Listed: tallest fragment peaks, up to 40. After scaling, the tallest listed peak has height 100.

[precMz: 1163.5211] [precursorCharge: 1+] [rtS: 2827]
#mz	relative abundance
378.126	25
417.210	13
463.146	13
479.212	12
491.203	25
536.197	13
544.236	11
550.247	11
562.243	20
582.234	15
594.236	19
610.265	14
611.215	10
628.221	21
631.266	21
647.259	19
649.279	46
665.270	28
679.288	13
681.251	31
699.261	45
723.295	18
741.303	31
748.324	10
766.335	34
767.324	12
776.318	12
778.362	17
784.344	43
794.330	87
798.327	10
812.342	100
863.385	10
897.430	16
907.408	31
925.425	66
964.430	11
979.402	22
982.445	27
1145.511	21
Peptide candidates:
#1 AIFDDSYLGY, probability 99%
Modified residues: none | Chemical formula: C55H74N10O18 | Calculated monoisotopic mass: 1162.5183 Da | Precursor mass error: -3.8 ppm | Matched intensity: 58% | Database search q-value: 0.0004 | Protein match: Integrin alpha-V (ITGAV, P06756) | Location: 245-254 | Measured neutral mass: 1162.514 Da | Order taken from the database: A1-I2, F3-D5
Explained peaks: 378.126 (int FDD) | 479.212 (int DSYL) | 491.203 (int IFDD) | 544.236 (b5-H2O) | 562.243 (b5) | 631.266 (b6-H2O) | 649.279 (b6) | 784.344 (a7) | 794.330 (b7-H2O) | 812.342 (b7) | 897.430 (a8) | 907.408 (b8-H2O) | 925.425 (b8) | 964.430 (b9-H2O) | 979.402 (y8) | 982.445 (b9) | 1145.511 (precursor-H2O)

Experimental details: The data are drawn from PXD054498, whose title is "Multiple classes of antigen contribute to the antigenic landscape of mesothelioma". Organism of origin: Homo sapiens. Conditions of this sample: material: pleural effusion cells; clinical group: epithelioid malignant pleural mesothelioma; extract: HLA class I peptides (W6/32 immunoprecipitation). The workflow contained no protease digestion step. Analysis was carried out on Bruker Daltonics timsTOF series.